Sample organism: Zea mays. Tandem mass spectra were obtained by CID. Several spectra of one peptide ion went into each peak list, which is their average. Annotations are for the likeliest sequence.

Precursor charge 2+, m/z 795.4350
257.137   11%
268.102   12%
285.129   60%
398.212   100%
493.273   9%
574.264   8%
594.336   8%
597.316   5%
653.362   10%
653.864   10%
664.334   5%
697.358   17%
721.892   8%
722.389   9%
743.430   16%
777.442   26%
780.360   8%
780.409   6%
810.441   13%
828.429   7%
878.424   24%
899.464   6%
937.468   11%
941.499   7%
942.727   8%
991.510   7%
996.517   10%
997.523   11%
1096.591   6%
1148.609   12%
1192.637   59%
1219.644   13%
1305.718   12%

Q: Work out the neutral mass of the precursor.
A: Applying (m/z − 1.00728) × 2 yields 1588.855 Da.

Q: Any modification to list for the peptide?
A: Modifications to report: none.

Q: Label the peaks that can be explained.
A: 493.273 (y5); 697.358 (y7 +GF); 810.441 (y8 +L); 996.517 (y9 +W); 1192.637 (y11 +PV); 1305.718 (y12 +L); 653.362 (y12++); 721.892 (y13++ +H); 285.129 (b2 +FH); 398.212 (b3 +L); 594.336 (b5 +PV); 780.409 (b6 +W); 257.137 (a2); 653.864 (y12++ isotope); 722.389 (y13++ isotope); 997.523 (y9 isotope)

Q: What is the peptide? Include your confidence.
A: FHLPVWLGFGAAFK (99%)

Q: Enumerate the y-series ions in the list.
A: y5, y7, y8, y9, y11, y12 and y13.

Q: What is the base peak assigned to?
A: m/z 398.212 is labelled b3, which refers to the first 3 residues (FHL), charge 1+.

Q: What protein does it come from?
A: Phosphoenolpyruvate carboxylase 2 (PEP4, P51059), residues 782 to 795.

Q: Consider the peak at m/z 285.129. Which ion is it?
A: Ion b2 is the peak at m/z 285.129: the first 2 residues (FH), charge 1+.